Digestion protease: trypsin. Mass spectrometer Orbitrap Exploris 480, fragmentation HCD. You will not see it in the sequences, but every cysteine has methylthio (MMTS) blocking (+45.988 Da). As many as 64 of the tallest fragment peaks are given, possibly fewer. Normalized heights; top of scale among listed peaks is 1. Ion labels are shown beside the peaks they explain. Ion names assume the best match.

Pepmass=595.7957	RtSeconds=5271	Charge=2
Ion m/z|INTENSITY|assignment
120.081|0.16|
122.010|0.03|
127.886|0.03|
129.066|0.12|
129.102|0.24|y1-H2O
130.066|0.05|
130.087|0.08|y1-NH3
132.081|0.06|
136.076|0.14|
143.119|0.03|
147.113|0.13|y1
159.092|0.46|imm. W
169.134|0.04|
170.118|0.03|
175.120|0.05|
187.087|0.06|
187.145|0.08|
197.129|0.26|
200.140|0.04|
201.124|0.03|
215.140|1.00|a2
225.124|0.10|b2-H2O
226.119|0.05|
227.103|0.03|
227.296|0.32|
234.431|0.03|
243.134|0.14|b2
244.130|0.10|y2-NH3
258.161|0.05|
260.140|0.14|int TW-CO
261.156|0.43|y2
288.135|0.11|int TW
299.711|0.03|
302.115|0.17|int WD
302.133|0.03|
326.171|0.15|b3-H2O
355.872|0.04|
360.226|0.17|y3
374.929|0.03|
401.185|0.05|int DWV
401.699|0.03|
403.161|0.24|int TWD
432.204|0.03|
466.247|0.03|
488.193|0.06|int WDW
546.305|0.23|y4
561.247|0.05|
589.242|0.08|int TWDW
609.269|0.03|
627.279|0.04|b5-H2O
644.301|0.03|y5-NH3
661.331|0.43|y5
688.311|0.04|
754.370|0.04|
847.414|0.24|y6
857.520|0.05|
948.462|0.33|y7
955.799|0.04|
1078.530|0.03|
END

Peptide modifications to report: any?
No, none to report.

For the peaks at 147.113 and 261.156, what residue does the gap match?
Gap of 114.043 observed, consistent with residue mass 114.043 for asparagine (N).

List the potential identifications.
EITWDWVNK
Chance of being right: 99%
Alternative assignments: none close

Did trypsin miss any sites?
None were missed.

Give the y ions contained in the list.
y1, y2, y3, y4, y5, y6 and y7.

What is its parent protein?
Eukaryotic translation initiation factor 3 subunit C (TIF3C1, O49160), residues 236 to 244 (shared; other genes: 3).